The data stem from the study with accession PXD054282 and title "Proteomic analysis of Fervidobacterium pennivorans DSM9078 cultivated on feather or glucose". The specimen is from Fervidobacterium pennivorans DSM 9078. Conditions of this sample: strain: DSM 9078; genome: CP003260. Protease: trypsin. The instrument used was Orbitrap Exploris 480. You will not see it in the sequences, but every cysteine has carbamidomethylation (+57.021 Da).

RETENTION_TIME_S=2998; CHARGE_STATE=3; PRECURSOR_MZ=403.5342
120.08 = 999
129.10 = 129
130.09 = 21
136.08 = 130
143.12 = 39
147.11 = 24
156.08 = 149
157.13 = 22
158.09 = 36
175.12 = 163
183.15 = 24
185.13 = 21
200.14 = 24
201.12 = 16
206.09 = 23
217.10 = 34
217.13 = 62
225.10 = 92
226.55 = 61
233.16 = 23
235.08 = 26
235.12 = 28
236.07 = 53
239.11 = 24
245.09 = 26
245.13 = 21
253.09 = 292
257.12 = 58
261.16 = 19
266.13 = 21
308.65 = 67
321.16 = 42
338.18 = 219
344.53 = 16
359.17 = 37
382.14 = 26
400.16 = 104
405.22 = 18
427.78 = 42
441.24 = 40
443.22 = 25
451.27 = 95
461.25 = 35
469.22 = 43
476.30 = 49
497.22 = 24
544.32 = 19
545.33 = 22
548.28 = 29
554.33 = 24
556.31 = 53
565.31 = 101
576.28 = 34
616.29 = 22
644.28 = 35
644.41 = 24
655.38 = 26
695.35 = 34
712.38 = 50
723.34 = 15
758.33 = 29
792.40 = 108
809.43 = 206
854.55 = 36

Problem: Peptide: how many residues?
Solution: It has 9 residues.

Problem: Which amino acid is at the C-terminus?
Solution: R = arginine.

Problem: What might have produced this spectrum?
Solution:
1. FDHPFNIYR, probability 0.99

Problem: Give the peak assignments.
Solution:
120.08 Imm-F
253.09 int. DH
338.18 y2
809.43 y6
175.12 y1
136.08 Imm-Y
792.40 y6-17
400.16 b3
565.31 y4
451.27 y3
225.10 int. DH-28
217.13 int. PF-28
712.38 y5
469.22 a4
321.16 y2-17
359.17 int. PFN
158.09 y1-17
644.28 b5
695.35 y5-17
758.33 b6
548.28 y4-17
245.09 b2-18
497.22 b4
616.29 a5
245.13 int. PF
405.22 y6^2+

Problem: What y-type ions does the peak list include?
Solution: y1, y2, y3, y4, y5 and y6.

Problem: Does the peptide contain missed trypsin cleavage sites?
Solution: There are none.

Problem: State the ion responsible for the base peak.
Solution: The ion at m/z 120.08 is Imm-F, corresponding to the immonium ion of phenylalanine.